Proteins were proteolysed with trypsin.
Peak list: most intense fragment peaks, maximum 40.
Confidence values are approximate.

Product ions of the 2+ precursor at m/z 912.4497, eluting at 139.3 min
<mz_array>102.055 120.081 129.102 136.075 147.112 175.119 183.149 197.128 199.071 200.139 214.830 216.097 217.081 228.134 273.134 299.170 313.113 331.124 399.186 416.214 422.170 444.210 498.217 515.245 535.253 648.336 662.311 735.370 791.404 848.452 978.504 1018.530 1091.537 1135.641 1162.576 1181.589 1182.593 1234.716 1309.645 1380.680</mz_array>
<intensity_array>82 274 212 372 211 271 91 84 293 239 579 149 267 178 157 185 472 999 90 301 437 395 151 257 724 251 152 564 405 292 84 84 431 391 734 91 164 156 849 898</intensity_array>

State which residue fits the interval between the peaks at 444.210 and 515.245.
It works out to 71.035, which fits alanine (A) (residue mass 71.037).

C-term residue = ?
Lysine, written K.

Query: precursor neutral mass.
1822.885 Da. Working: subtract the proton mass 1.00728 from the m/z, then multiply by 2.

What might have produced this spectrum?
DTNIAFANELSILC[Carbamidomethyl]DK [very high, 99%]

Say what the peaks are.
b3 331.124
y12 1380.680
y11 1309.645
y10 1162.576
y4 535.253
y6 735.370
b3-H2O 313.113
y3 422.170
y9 1091.537
b4 444.210
a4 416.214
b2-H2O 199.071
y7 848.452
immonium F 120.081
b2 217.081
b5 515.245
y5 648.336
internal NI-CO 200.139
y1-H2O 129.102
y1 147.112
internal NIA 299.170
internal NI 228.134
b6 662.311
b5-NH3 498.217
internal TN 216.097
immonium E 102.055

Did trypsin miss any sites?
No missed sites.

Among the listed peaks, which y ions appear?
y1, y3, y4, y5, y6, y7, y9, y10, y11 and y12.

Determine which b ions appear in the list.
b2, b3, b4, b5 and b6.